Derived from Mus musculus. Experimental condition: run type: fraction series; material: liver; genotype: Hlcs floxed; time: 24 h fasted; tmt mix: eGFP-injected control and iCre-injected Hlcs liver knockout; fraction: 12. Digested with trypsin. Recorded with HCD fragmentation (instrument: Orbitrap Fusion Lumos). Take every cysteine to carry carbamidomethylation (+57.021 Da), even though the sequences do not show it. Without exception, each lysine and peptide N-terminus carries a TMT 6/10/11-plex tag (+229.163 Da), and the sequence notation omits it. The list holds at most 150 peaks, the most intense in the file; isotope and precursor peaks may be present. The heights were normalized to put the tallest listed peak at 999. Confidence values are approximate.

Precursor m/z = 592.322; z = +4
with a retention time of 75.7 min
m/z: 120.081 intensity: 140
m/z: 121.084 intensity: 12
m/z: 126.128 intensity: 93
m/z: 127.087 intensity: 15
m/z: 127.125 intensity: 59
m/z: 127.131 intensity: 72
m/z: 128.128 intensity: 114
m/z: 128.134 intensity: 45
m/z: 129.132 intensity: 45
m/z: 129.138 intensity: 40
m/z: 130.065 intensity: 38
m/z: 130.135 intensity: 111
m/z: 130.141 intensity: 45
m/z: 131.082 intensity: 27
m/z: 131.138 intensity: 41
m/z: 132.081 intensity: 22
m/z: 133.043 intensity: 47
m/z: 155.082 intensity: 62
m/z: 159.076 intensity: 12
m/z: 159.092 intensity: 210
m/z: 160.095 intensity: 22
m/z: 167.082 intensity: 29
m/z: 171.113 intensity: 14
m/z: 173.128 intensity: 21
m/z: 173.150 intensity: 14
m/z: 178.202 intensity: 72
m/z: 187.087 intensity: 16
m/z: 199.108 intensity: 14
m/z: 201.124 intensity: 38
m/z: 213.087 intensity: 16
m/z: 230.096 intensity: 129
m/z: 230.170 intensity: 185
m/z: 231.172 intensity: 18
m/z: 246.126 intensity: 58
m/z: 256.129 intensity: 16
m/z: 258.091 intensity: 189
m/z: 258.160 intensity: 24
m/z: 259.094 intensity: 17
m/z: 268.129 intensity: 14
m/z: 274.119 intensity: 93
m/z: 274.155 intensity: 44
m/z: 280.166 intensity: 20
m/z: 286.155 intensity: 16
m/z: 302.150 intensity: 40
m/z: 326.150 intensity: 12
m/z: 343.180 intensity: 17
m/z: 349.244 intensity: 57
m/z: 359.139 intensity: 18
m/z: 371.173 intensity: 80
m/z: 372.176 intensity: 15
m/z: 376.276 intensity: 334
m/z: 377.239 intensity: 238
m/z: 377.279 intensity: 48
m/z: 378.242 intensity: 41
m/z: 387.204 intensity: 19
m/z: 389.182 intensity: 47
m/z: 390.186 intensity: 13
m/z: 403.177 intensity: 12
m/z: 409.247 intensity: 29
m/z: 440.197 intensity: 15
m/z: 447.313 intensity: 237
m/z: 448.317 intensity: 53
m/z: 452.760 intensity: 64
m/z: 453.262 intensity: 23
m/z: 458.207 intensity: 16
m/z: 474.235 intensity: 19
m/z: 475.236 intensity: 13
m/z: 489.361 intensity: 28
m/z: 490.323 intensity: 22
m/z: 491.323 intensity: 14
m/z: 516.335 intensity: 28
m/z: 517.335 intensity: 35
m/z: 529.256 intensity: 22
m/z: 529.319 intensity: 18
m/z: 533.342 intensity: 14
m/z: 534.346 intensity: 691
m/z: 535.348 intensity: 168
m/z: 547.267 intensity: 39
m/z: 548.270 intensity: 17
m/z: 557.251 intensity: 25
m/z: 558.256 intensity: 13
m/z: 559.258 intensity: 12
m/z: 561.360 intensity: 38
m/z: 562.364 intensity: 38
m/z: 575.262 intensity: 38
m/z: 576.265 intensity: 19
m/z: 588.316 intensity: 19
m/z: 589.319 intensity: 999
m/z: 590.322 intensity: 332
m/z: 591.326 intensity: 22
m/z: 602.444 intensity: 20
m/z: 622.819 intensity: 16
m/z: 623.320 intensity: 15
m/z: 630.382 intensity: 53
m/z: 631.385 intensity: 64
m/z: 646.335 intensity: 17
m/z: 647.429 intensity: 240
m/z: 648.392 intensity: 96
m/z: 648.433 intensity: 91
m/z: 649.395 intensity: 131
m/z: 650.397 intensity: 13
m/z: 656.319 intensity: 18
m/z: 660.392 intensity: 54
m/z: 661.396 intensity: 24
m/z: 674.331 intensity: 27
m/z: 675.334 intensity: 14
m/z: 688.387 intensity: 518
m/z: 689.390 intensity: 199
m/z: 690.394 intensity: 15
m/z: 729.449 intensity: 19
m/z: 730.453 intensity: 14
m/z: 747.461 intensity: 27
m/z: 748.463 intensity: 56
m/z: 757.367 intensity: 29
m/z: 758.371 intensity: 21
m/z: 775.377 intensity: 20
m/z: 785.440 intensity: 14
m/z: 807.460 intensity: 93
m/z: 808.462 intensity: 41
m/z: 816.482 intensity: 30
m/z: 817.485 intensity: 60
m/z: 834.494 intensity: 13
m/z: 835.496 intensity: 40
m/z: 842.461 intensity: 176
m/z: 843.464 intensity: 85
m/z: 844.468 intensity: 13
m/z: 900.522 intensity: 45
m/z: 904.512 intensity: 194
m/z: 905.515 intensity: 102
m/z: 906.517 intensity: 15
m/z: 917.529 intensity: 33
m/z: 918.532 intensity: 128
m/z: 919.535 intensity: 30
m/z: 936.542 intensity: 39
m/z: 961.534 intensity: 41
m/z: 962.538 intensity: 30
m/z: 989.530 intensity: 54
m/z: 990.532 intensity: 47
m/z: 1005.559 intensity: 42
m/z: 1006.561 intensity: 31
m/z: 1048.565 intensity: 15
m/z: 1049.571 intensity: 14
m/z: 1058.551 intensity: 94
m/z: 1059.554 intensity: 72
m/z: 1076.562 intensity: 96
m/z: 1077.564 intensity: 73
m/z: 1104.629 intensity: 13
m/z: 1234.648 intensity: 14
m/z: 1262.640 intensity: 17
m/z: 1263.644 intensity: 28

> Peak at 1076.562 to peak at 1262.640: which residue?
Difference 186.078, in line with tryptophan (W) (residue mass 186.079).

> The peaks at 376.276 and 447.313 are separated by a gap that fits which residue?
For a gap of 71.037, the match is alanine (A), with residue mass 71.037.

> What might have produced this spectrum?
FPDVPGFSWVTPCISAK, probability 99%

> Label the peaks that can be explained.
376.276 [y1], 447.313 [y2], 534.346 [y3], 647.429 [y4], 807.460 [y5], 904.512 [y6], 452.760 [y6(2+)], 1005.559 [y7], 1104.629 [y8], 377.239 [b1], 589.319 [b3], 688.387 [b4], 785.440 [b5], 842.461 [b6], 989.530 [b7], 1076.562 [b8], 1262.640 [b9], 516.335 [y3-H2O], 1058.551 [b8-H2O], 349.244 [a1], 660.392 [a4], 961.534 [a7], 1048.565 [a8], 1234.648 [a9], 127.087 [internal-PG-CO], 131.082 [internal-SA-CO], 155.082 [internal-PG], 159.076 [internal-SA], 171.113 [internal-TP-CO], 173.128 [internal-VT-CO], 199.108 [internal-TP], 201.124 [internal-VT], 213.087 [internal-PD], 230.096 [internal-PC-CO], 246.126 [internal-SW-CO], 258.091 [internal-PC], 258.160 [internal-WV-CO], 274.119 [internal-SW], 286.155 [internal-WV], 302.150 [internal-PGF], 359.139 [internal-TPC], 371.173 [internal-PCI], 387.204 [internal-WVT], 389.182 [internal-PGFS], 458.207 [internal-VTPC], 474.235 [internal-SWVT], 575.262 [internal-PGFSW], 674.331 [internal-PGFSWV], 120.081 [Imm-F], 133.043 [Imm-C(cam)], 159.092 [Imm-W], 230.170 [intact tag], 126.128 [reporter ion], 127.125 [reporter ion], 127.131 [reporter ion], 128.128 [reporter ion], 128.134 [reporter ion], 129.132 [reporter ion], 129.138 [reporter ion], 130.135 [reporter ion], 130.141 [reporter ion], 131.138 [reporter ion], 121.084 [Imm-F iso1], 160.095 [Imm-W iso1], 231.172 [intact tag iso1], 259.094 [internal-PC iso1], 372.176 [internal-PCI iso1], 377.279 [y1 iso1], 378.242 [b1 iso1], 390.186 [internal-PGFS iso1], 448.317 [y2 iso1], 453.262 [y6(2+) iso1], 475.236 [internal-SWVT iso1], 535.348 [y3 iso1], 576.265 [internal-PGFSW iso1], 590.322 [b3 iso1], 591.326 [b3 iso2], 648.433 [y4 iso1], 661.396 [a4 iso1], 675.334 [internal-PGFSWV iso1], 689.390 [b4 iso1], 690.394 [b4 iso2], 808.462 [y5 iso1], 843.464 [b6 iso1], 844.468 [b6 iso2], 905.515 [y6 iso1], 906.517 [y6 iso2], 962.538 [a7 iso1], 990.532 [b7 iso1], 1006.561 [y7 iso1], 1049.571 [a8 iso1], 1059.554 [b8-H2O iso1], 1077.564 [b8 iso1]